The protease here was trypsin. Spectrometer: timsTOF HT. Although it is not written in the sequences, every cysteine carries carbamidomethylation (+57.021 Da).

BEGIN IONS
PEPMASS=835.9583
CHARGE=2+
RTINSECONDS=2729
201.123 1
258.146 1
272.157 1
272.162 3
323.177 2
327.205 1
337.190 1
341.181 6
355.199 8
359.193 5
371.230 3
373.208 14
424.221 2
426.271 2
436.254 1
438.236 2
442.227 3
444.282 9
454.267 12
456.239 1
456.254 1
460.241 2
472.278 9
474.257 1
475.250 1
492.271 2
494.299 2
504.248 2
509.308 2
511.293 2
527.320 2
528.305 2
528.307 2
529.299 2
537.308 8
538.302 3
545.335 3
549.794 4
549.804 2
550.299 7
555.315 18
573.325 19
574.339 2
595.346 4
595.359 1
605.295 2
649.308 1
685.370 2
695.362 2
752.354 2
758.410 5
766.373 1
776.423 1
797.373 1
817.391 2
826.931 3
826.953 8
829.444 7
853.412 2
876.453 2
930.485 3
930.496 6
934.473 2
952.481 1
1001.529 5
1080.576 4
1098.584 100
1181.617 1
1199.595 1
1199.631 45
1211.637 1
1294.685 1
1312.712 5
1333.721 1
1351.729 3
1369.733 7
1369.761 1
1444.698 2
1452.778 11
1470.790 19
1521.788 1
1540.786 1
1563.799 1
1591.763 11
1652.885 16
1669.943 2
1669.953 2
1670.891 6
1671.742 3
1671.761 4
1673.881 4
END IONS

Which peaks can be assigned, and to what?
ion	m/z
y4	494.299
y5	595.346
y6	758.410
y7	829.444
y8	930.496
y9	1001.529
y10	1098.584
y10²⁺	549.794
y11	1199.631
y12	1312.712
y13	1369.733
y13²⁺	685.370
y14	1470.790
b2	201.123
b4	359.193
b5	472.278
b6	573.325
y9-H2O²⁺	492.271
y10-H2O	1080.576
y11-H2O	1181.617
y13-H2O	1351.729
y14-H2O	1452.778
y15-H2O²⁺	776.423
b4-H2O	341.181
b5-H2O	454.267
b6-H2O	555.315
a5	444.282
p-H2O²⁺	826.953
p	1670.891
internal-VTG	258.146
internal-TGL	272.162
internal-VTGL	371.230
internal-TGLT	373.208
internal-PATAY	504.248
internal-PATAYT	605.295

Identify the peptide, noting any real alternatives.
TVTGLTPATAYTFTVK
Certainty: 99%

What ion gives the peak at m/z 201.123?
m/z: 201.123 | Ion: b2 | Description: the first 2 residues (TV), charge 1+

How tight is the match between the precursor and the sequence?
The calculated m/z equals 835.9536; accordingly, the error equals +5.6 ppm.

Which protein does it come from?
T9SS C-terminal target domain-containing protein (D1632_11050, A0A3M7LD22), residues 708 to 723.